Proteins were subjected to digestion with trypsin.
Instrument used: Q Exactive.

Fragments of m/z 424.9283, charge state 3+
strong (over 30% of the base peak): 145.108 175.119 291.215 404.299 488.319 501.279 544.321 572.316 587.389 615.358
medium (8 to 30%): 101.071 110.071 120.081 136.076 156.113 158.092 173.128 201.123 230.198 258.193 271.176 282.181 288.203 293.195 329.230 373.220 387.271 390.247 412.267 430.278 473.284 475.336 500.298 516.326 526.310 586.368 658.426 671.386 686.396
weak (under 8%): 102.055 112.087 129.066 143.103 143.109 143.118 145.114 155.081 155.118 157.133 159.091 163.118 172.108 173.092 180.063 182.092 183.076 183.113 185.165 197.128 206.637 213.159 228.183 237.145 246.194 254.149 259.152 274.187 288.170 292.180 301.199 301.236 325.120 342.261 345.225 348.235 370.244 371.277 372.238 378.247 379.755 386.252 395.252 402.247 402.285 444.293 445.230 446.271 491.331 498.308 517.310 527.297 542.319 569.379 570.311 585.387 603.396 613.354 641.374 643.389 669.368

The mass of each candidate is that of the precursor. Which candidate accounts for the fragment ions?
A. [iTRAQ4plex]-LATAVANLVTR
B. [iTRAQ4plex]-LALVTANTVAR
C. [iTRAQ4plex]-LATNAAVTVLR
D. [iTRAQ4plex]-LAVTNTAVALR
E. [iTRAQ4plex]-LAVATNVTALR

Option C: [iTRAQ4plex]-LATNAAVTVLR. Matched b and y ions: 5 for A, 5 for B, 12 for C, 5 for D and 4 for E.

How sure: very high
Ions assigned:
112.087 immonium R-NH3
145.108 whole tag
155.081 internal AT-H2O
158.092 y1-NH3
173.092 internal AT
173.128 internal VT-CO
175.119 y1
183.113 internal VT-H2O
185.165 internal VL-CO
201.123 internal VT
213.159 internal VL
230.198 a1
258.193 b1
271.176 y2-NH3
288.203 y2
301.236 a2
329.230 b2
370.244 y3-NH3
387.271 y3
402.285 a3
412.267 b3-H2O
430.278 b3
488.319 y4
516.326 a4
526.310 b4-H2O
527.297 b4-NH3
544.321 b4
569.379 y5-H2O
587.389 y5
615.358 b5
658.426 y6
669.368 b6-NH3
686.396 b6